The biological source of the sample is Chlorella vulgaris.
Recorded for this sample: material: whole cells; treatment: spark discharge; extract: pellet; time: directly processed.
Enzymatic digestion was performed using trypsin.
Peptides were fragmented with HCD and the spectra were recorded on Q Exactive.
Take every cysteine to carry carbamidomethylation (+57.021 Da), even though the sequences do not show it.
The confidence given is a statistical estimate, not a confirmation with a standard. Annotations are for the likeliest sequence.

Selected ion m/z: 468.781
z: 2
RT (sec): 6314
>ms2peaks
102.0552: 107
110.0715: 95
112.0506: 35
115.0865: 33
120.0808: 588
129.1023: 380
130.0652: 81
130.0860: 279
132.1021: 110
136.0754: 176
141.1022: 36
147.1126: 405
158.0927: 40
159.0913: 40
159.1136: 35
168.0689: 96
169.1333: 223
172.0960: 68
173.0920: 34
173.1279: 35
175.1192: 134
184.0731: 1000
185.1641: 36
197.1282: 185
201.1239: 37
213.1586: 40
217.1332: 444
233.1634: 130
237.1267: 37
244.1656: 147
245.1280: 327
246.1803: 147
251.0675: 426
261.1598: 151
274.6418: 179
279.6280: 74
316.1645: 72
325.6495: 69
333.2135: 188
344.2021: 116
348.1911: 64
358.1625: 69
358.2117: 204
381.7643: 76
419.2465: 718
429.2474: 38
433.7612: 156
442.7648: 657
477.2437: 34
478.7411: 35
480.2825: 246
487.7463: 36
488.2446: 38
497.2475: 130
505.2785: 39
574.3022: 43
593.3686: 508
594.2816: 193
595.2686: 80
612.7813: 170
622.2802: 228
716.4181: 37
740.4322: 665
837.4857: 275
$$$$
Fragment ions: 147.1126 [y1], 246.1803 [y2], 333.2135 [y3], 480.2825 [y4], 593.3686 [y5], 740.4322 [y6], 837.4857 [y7], 419.2465 [y7^2], 197.1282 [b2], 129.1023 [y1-18], 130.0860 [y1-17], 169.1333 [a2], 348.1911 [int(LFS)], 358.2117 [int(PFL)], 505.2785 [int(PFLF)], 120.0808 [F immonium]
Leading candidate: VPFLFSVK (99%)
Modifications: none
Elemental formula: C48H73N9O10
Share of listed intensity explained: 44%
Bond coverage: 7 of 7
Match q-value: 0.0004
From protein: 33kDa oxygen evolving protein of photosystem II (D9Q98_002581, A0A9D4TTL9)
Residues: 176-183
Observed mass: 935.547 Da
Residues whose order the peaks leave open: none